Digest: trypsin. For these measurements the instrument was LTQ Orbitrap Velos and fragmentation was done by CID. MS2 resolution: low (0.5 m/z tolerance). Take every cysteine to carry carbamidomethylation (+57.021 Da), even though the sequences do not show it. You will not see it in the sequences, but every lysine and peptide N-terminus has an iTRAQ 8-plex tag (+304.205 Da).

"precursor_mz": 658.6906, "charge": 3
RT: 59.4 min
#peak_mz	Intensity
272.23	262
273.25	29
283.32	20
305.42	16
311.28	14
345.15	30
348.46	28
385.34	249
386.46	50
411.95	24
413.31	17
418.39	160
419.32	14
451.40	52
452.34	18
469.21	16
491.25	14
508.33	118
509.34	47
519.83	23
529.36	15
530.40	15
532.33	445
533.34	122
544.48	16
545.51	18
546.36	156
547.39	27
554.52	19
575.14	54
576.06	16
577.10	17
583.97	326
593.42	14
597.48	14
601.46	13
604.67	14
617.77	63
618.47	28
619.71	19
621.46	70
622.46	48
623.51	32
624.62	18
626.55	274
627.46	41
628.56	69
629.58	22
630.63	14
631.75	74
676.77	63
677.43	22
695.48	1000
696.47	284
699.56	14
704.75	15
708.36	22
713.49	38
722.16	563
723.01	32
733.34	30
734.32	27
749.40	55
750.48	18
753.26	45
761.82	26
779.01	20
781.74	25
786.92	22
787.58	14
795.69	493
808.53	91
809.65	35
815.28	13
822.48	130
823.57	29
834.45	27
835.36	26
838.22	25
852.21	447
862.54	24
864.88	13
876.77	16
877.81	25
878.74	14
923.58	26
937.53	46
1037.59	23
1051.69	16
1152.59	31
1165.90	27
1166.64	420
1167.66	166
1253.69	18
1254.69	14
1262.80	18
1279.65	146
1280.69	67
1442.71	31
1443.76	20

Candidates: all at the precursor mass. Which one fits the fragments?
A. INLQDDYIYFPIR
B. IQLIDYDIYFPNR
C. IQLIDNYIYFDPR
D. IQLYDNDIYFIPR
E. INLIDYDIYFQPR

IQLYDNDIYFIPR, option D. Per candidate, the matched b and y ions number 12 for A, 11 for B, 6 for C, 19 for D and 9 for E.

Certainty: very strong, 99%
Fragment ions:
272.23	y2
385.34	y3
386.46	y3 isotope
418.39	b1
419.32	b1 isotope
532.33	y4
533.34	y4 isotope
546.36	b2
547.39	b2 isotope
583.97	b7++
677.43	y5-H2O
695.48	y5
696.47	y5 isotope
722.16	b9++
795.69	b10++
808.53	y6
809.65	y6 isotope
822.48	b4
823.57	b4 isotope
852.21	b11++
923.58	y7
937.53	b5
1037.59	y8
1152.59	y9
1166.64	b7
1167.66	b7 isotope
1279.65	b8
1280.69	b8 isotope
1442.71	b9
1443.76	b9 isotope